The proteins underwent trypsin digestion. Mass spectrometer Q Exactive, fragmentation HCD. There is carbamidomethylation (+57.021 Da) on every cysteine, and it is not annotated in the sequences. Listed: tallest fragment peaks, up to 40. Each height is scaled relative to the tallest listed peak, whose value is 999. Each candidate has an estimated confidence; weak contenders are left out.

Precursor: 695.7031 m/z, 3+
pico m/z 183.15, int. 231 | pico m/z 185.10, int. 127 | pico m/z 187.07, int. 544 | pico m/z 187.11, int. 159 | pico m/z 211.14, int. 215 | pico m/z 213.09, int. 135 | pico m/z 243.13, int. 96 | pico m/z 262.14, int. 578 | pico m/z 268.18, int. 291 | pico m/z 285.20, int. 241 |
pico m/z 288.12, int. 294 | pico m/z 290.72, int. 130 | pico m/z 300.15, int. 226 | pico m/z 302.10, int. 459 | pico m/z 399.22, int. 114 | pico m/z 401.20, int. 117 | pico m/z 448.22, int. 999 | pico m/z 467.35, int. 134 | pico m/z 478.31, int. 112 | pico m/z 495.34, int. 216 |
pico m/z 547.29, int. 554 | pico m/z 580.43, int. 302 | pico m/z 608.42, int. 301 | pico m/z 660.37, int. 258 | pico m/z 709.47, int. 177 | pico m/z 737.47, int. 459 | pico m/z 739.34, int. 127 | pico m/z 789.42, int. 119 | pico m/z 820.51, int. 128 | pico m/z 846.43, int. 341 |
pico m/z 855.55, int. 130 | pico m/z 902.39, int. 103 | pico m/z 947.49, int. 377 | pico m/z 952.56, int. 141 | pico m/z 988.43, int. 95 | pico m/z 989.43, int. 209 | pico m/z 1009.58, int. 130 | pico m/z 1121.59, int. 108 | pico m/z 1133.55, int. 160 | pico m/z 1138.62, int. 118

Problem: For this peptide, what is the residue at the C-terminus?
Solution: K (lysine).

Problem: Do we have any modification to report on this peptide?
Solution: No, none.

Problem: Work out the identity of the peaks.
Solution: 262.14 -> y2; 448.22 -> y3; 547.29 -> y4; 660.37 -> y5; 789.42 -> y6; 846.43 -> y7; 947.49 -> y8; 1133.55 -> y10; 739.34 -> y13++; 285.20 -> b2; 495.34 -> b4; 608.42 -> b5; 737.47 -> b6; 952.56 -> b8; 1009.58 -> b9; 1138.62 -> b10; 268.18 -> b2-NH3; 478.31 -> b4-NH3; 820.51 -> b7-H2O; 1121.59 -> b10-NH3; 467.35 -> a4; 580.43 -> a5; 709.47 -> a6; 183.15 -> int PL-CO; 187.07 -> int GE; 211.14 -> int PL; 243.13 -> int IE; 288.12 -> int GET; 300.15 -> int GEI; 399.22 -> int GEIV

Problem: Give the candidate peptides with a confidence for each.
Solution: KRPLIETNGETGEIVWDK
Probability: 99%

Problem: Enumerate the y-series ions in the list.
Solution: y2, y3, y4, y5, y6, y7, y8, y10 and y13.

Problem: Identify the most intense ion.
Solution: The peak at m/z 448.22 comes from y3, that is, the last 3 residues (WDK), charge 1+.